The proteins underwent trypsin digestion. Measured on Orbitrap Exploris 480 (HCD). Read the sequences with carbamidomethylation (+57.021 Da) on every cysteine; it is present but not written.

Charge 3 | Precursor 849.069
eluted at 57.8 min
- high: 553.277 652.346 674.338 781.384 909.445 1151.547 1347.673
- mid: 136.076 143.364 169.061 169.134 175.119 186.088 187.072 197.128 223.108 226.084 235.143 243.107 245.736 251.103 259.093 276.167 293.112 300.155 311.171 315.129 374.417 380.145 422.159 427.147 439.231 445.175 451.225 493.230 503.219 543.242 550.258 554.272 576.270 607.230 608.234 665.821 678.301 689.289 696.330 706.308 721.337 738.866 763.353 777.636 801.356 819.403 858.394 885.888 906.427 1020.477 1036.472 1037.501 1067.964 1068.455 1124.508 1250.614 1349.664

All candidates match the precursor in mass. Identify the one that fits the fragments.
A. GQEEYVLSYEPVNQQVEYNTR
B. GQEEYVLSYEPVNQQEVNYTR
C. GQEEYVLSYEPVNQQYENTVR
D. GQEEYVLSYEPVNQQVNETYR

Select B (GQEEYVLSYEPVNQQEVNYTR). Matched b and y ions stand at 18 for A, 20 for B, 16 for C and 17 for D.

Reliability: 0.99
Ions assigned:
imm(Y): 136.08
b2-NH3: 169.06
internal PV-CO: 169.13
y1: 175.12
b2: 186.09
internal PV: 197.13
internal SY-CO: 223.11
internal NQ: 243.11
internal SY: 251.10
internal EE: 259.09
y2: 276.17
internal EY: 293.11
internal PVN: 311.17
b3: 315.13
internal SYE: 380.15
internal EEY: 422.16
b4-NH3: 427.15
y3: 439.23
internal LSYE: 493.23
y4: 553.28
y9 2+: 576.27
b5: 607.23
y5: 652.35
y11-NH3 2+: 665.82
y11 2+: 674.34
b6-NH3: 689.29
internal PVNQQE: 696.33
b6: 706.31
y12 2+: 738.87
y6: 781.38
b7: 819.40
b8: 906.43
y7: 909.45
y8-NH3: 1020.48
y8: 1037.50
y9: 1151.55
y10: 1250.61
y11: 1347.67